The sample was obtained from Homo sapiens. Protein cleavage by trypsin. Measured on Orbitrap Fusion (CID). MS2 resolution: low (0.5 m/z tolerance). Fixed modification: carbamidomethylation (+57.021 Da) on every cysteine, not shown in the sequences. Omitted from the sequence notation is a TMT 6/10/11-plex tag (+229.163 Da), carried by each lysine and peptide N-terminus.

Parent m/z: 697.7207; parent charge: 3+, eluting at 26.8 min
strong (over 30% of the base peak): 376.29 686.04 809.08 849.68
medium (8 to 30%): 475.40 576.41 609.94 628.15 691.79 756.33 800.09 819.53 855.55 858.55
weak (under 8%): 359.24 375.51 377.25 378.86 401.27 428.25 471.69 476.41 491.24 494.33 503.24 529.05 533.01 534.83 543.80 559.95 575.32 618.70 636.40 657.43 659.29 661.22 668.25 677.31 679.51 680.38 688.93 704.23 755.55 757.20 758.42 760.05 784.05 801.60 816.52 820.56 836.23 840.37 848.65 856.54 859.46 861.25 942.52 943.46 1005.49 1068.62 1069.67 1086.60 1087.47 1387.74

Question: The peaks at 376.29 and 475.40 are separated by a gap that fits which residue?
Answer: The step is 99.11; valine (V) has residue mass 99.07 and matches it.

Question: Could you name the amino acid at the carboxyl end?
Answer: Lysine, symbol K.

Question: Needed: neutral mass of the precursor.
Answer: Neutral mass: 2090.140 Da; formula: (m/z − 1.00728) × 3.

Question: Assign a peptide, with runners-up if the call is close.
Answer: GEQLVVSGSWDQTVK
Conf.: 99%

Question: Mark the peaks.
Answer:
359.24 → y1-NH3
376.29 → y1
377.25 → y1 isotope
475.40 → y2
476.41 → y2 isotope
534.83 → b9-H2O 2+
543.80 → b9 2+
576.41 → y3
609.94 → y9-H2O 2+
628.15 → b10-H2O 2+
657.43 → b4
691.79 → p-H2O 3+
756.33 → b5
757.20 → b5 isotope
800.09 → b13-H2O 2+
809.08 → b13 2+
819.53 → y5
820.56 → y5 isotope
849.68 → b14-H2O 2+
855.55 → b6
856.54 → b6 isotope
858.55 → b14 2+
942.52 → b7
943.46 → b7 isotope
1005.49 → y6
1068.62 → b9-H2O
1069.67 → b9-H2O isotope
1086.60 → b9
1087.47 → b9 isotope
1387.74 → b11

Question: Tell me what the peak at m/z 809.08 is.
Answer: m/z 809.08 is b13 2+: the first 13 residues (GEQLVVSGSWDQT), charge 2+.

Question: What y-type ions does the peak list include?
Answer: y1, y2, y3, y5 and y6.